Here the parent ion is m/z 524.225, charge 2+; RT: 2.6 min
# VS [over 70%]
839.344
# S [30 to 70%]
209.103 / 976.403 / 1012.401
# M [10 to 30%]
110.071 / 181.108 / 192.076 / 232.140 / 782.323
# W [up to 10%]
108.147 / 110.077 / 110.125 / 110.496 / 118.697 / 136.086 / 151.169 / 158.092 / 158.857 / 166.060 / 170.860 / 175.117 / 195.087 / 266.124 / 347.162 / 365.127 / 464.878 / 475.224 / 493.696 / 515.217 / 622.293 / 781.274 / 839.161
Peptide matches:
1. AHGC[+57.0215]FQDGR (prob. 99%)
Mods: carbamidomethylation on C4
Monoisotopic mass: 1046.4352 Da
Stretches of unproven order: Q6-D7
Interpreted peaks:
immonium H	110.07
y1-NH3	158.09
y1	175.12
a2	181.11
internal HG	195.09
b2	209.10
y2	232.14
b3	266.12
internal GC[+57.0215]F	365.13
y4	475.22
precursor-H2O++	515.22
y5	622.29
y6	782.32
y7	839.34
y8	976.40

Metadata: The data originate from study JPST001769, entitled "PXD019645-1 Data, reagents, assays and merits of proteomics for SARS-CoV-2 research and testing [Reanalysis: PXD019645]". Peptides were produced with trypsin as the protease. Measurements were performed with Orbitrap Fusion Lumos as the instrument.